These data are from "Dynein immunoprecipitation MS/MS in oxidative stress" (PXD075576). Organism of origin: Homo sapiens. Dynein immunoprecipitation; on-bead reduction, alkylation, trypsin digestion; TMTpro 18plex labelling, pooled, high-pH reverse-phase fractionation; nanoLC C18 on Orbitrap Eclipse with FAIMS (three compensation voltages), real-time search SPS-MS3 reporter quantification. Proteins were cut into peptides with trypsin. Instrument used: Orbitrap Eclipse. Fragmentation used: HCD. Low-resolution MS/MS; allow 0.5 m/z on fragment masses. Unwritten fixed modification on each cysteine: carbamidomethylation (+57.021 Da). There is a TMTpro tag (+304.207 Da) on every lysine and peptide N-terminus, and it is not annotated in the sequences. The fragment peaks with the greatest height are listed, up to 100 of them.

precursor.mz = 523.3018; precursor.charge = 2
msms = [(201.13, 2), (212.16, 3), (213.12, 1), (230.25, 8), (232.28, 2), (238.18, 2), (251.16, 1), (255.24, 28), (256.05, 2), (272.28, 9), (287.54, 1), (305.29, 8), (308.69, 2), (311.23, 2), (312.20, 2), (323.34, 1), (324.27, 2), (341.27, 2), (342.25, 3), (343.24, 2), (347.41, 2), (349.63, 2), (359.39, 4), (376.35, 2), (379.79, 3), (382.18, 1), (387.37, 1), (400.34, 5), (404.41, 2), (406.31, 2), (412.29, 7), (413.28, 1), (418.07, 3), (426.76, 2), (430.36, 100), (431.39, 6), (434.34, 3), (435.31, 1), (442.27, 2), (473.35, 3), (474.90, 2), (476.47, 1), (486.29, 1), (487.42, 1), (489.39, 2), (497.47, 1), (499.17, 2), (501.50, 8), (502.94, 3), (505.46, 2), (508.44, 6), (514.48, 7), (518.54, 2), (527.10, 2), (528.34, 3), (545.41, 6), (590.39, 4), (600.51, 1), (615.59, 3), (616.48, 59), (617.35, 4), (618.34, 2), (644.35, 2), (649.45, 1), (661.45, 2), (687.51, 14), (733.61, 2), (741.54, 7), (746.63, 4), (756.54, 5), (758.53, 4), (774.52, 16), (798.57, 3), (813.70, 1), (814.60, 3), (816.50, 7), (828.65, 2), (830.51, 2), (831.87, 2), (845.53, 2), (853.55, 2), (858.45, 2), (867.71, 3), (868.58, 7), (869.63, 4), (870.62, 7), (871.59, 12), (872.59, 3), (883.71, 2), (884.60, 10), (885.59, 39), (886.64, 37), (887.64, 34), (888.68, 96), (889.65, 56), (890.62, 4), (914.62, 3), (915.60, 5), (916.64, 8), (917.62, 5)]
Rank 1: PVDASPR (confidence 0.99)
Mods: only the fixed ones
Chemical formula: C39[13C]7H77N11[15N]2O14
Share of listed intensity explained: 38%
Bonds covered: 6 of 6
Protein match: Cytoplasmic dynein 1 light intermediate chain 1 (DYNC1LI1, Q9Y6G9)
Residues: 394-400
Taxon: Homo sapiens
Precursor neutral mass: 1044.589 Da
Ions assigned: 272.28 [y2 +PR], 359.39 [y3 +S], 430.36 [y4 +A], 545.41 [y5 +D], 644.35 [y6 +V], 501.50 [b2 +PV], 616.48 [b3 +D], 687.51 [b4 +A], 774.52 [b5 +S], 871.59 [b6 +P], 255.24 [y2-17], 342.25 [y3-17], 412.29 [y4-18], 528.34 [y5-17], 756.54 [b5-18], 473.35 [a2], 431.39 [y4+i], 617.35 [b3+i], 872.59 [b6+i]